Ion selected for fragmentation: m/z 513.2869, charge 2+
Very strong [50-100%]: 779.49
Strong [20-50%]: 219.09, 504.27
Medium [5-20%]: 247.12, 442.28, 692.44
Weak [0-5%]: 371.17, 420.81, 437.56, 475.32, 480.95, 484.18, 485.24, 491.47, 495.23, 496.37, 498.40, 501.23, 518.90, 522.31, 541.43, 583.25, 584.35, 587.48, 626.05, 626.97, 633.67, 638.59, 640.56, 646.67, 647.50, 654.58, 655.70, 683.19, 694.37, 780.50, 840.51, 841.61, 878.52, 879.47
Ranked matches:
#1 FVSGLEFVK [very strong]
Mods: none
Formula: C50H76N10O13
Calculated mass: 1024.5593 Da
Precursor mass error: -0.1 ppm
Backbone bonds with an ion: 4 of 8
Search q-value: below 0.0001
Source protein: DUF4393 domain-containing protein (NWMN_0274, A0A0H3KFS4)
Protein positions: 223-231
Taxon: Staphylococcus aureus
Measured neutral mass: 1024.559 Da
Stretches of unproven order: F1-V2, G4-L5, E6-V8
Annotated peaks: [(522.31, "y4"), (692.44, "y6"), (779.49, "y7"), (247.12, "b2"), (879.47, "b8"), (219.09, "a2")]

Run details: Sample: Staphylococcus aureus subsp. aureus str. Newman. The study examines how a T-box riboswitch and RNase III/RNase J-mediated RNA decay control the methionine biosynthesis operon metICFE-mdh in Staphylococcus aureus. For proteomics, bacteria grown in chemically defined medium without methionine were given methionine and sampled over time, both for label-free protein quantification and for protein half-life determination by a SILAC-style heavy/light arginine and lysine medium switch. Sample details: strain: Newman; material: cells; medium: chemically defined medium without methionine; treatment: methionine addition after methionine deprivation; dose: 10 mM methionine; time: 240 min after methionine addition; method: Orbitrap Elite, label-free. The digestion used trypsin. Fragmentation was carried out by CID. MS2 resolution: low (0.5 m/z tolerance).